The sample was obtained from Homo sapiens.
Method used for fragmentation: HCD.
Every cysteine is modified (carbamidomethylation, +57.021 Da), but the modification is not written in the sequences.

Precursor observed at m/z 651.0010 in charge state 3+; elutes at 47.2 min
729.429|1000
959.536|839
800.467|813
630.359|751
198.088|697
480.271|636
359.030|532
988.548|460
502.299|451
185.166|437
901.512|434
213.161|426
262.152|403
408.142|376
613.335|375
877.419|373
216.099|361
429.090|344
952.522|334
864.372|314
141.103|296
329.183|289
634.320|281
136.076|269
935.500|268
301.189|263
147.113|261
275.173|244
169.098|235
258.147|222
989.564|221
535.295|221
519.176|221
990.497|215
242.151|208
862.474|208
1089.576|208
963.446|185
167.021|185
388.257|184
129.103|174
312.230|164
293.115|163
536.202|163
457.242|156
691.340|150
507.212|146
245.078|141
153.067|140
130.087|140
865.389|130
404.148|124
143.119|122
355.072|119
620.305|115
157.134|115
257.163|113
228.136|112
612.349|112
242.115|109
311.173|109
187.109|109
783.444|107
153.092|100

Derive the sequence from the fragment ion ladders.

The precursor is at m/z 651.0010, its charge is 3+, and its neutral mass is 1949.981 Da.

The y ions, taken from the C-terminus, build up from water plus a proton (19.018):
y1 147.113: +128.095 = K
y2 275.173: +128.060 = Q
y3 388.257: +113.084 = L/I
y4 502.299: +114.042 = N
y5 630.359: +128.060 = Q
y6 729.429: +99.070 = V
y7 800.467: +71.038 = A
y8 901.512: +101.045 = T
y9 988.548: +87.036 = S
Delta mass, final y ion to intact peptide (MH+): 962.44 = a gap (residues unknown)

Reading the b ions from the N-terminus, with a proton (1.007) as the start:
b? 216.099: +215.092 = possibly N + T, or Q + S (order not shown)
b? 329.183: +113.084 = L/I
b? 457.242: +128.059 = Q
b? 620.305: +163.063 = Y
b? 864.372: +244.067 = possibly D + E (order not shown)
b? 963.446: +99.074 = V

These steps get as far as <gap 215.092>LQY<gap 244.067>VSTAVQNLQK, leaving the gaps open. Any L could be I.

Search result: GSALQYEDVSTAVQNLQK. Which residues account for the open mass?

- GSA: calculated 215.091, observed 215.092
- ED: calculated 244.070, observed 244.067
The peptide's calculated mass is 1949.969 Da.

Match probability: 0.99
Peaks accounted for: 729.429 y6, 800.467 y7, 630.359 y5, 198.088 b3-H2O, 988.548 y9, 502.299 y4, 901.512 y8, 408.142 int(YED), 613.335 y5-NH3, 216.099 b3, 864.372 b8, 329.183 b4, 136.076 immonium Y, 301.189 a4, 147.113 y1, 275.173 y2, 169.098 int(VS-H2O), 258.147 y2-NH3, 242.151 int(LQ), 963.446 b9, 388.257 y3, 129.103 y1-H2O, 293.115 int(YE), 536.202 int(QYED), 457.242 b5, 507.212 int(YEDV), 245.078 int(ED), 130.087 y1-NH3, 620.305 b6, 257.163 y2-H2O, 228.136 int(VQ), 311.173 b4-H2O, 187.109 int(VS), 783.444 y7-NH3